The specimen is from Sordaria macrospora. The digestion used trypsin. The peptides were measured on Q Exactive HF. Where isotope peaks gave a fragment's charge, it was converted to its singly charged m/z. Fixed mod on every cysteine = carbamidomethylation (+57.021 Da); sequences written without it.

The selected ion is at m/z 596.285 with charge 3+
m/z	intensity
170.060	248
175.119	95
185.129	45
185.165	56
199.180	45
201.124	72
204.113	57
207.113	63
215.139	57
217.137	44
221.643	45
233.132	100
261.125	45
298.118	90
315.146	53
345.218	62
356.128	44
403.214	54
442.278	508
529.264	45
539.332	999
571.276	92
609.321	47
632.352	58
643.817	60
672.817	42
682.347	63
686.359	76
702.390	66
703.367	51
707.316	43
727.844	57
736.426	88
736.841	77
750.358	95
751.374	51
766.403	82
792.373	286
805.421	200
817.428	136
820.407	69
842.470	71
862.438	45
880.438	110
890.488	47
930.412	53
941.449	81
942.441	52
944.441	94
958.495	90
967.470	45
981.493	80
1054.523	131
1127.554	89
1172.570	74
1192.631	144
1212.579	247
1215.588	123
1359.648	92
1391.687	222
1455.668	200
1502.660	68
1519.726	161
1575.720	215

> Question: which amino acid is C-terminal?
Arginine, symbol R.

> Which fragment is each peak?
mz,ion
175.119,y1
750.358,y5
944.441,y7
529.264,y8 2+
1215.588,y10
672.817,y11 2+
736.841,y12 2+
315.146,b2
686.359,y5-CH4SO
880.438,y7-CH4SO
1455.668,y12-NH3
727.844,y12-H2O 2+
792.373,y13-NH3 2+
298.118,b2-NH3

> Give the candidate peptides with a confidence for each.
WQQESALGHWEIM(+15.99)R
Conf.: 99%

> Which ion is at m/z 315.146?
The peak at m/z 315.146 is b2: the first 2 residues (WQ), charge 1+.

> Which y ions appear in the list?
y1, y5, y7, y8, y10, y11 and y12.

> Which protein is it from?
Spermine/spermidine synthase family protein (SMACR_03851, A0A8S8ZEQ9), residues 589 to 602.